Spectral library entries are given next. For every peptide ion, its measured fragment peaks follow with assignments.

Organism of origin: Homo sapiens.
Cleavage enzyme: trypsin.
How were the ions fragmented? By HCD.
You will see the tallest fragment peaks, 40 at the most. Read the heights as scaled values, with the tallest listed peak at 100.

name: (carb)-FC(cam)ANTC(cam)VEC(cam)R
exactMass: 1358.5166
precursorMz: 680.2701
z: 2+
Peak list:
187.143 <16%> 191.081 <14%>[b1] 204.079 <18%> 204.134 <7%> 208.107 <7%> 217.096 <15%> 246.180 <8%> 260.103 <39%> 279.132 <18%> 308.105 <19%>
322.103 <30%> 331.139 <22%> 335.149 <39%>[y2] 346.118 <8%>[int. C(cam)AN] 351.111 <32%>[b2] 406.137 <8%> 407.136 <18%> 435.188 <27%> 447.162 <14%>[y3-NH3] 464.190 <36%>[y3]
522.325 <8%> 563.258 <28%>[y4] 576.711 <15%>[y9-NH3++] 609.318 <7%> 635.302 <14%> 636.341 <16%> 637.334 <40%> 662.299 <16%> 663.304 <31%> 723.290 <63%>[y5]
824.340 <54%>[y6] 920.360 <21%>[y7-H2O] 921.360 <41%>[y7-NH3] 938.380 <94%>[y7] 991.407 <14%>[y8-H2O] 992.393 <29%>[y8-NH3] 1009.418 <100%>[y8] 1054.546 <19%> 1133.508 <8%> 1169.446 <37%>[y9]
$$$$
Certainty: 99%

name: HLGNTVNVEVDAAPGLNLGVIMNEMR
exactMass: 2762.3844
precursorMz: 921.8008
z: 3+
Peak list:
214.118 <7%>[int. VN] 251.149 <11%>[b2] 268.167 <12%>[int. PGL] 306.159 <20%>[y2] 326.134 <13%> 337.185 <8%> 341.215 <11%>[int. LNL] 365.180 <7%> 368.690 <8%>[b7++] 382.208 <30%>[int. PGLN]
418.223 <16%>[b8++] 422.206 <7%>[b4] 467.294 <8%> 482.743 <12%>[b9++] 495.293 <21%>[int. PGLNL] 523.264 <12%>[b5] 535.285 <9%> 549.242 <14%>[y4] 604.320 <11%>[b6-H2O] 622.328 <20%>[b6]
680.284 <26%>[y5] 722.375 <14%>[y13++] 736.369 <41%>[b7] 793.370 <41%>[y6] 835.442 <43%>[b8] 892.443 <18%>[y7] 949.459 <91%>[y8] 964.482 <45%>[b9] 1062.543 <30%>[y9] 1176.582 <35%>[y10]
1178.580 <25%>[b11] 1249.617 <19%>[b12] 1292.659 <12%>[a13] 1303.628 <9%>[b13-NH3] 1315.796 <21%> 1316.779 <8%> 1320.651 <55%>[b13] 1346.683 <12%>[y12] 1426.708 <10%>[y13-NH3] 1443.740 <100%>[y13]
$$$$
Certainty: 99%